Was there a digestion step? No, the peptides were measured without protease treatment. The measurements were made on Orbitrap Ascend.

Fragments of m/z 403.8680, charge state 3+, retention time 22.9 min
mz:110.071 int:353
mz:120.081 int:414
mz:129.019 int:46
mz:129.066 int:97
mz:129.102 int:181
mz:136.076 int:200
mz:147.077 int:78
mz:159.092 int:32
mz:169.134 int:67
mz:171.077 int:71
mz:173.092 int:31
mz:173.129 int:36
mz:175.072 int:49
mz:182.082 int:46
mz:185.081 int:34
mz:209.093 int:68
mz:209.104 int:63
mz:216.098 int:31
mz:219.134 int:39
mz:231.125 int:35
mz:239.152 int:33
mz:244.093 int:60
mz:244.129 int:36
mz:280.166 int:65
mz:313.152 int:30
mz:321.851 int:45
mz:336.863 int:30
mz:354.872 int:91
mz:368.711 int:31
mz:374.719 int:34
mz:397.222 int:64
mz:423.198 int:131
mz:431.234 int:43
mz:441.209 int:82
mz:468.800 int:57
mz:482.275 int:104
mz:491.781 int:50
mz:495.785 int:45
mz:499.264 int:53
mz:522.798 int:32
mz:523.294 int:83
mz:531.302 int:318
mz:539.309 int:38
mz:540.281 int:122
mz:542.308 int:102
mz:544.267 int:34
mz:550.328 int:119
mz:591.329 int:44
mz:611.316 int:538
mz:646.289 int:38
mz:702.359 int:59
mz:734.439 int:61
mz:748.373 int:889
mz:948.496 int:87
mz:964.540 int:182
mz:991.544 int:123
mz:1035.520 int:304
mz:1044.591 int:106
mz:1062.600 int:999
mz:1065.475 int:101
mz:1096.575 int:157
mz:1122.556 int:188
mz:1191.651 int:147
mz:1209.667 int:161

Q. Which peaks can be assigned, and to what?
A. 748.373 = y_6, 611.316 = y_5, 110.071 = imm. H, 1035.520 = y_9, 136.076 = imm. Y, 1122.556 = y_10, 540.281 = y_4, 948.496 = y_8, 147.077 = a_2, 244.093 = b_3-H2O, 175.072 = b_2, 182.082 = y_1, 431.234 = y_7++

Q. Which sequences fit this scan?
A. {"SSSSLHATRTY": 0.99}

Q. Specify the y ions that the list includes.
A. y1, y4, y5, y6, y7, y8, y9 and y10.

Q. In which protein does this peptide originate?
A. RNA-binding protein FXR2 (FXR2, P51116), residues 415 to 425.

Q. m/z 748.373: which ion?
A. Ion y_6 is the peak at m/z 748.373: the last 6 residues (HATRTY), charge 1+.

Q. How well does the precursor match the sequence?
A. The calculated m/z is 403.8668, so the error is +3.0 ppm.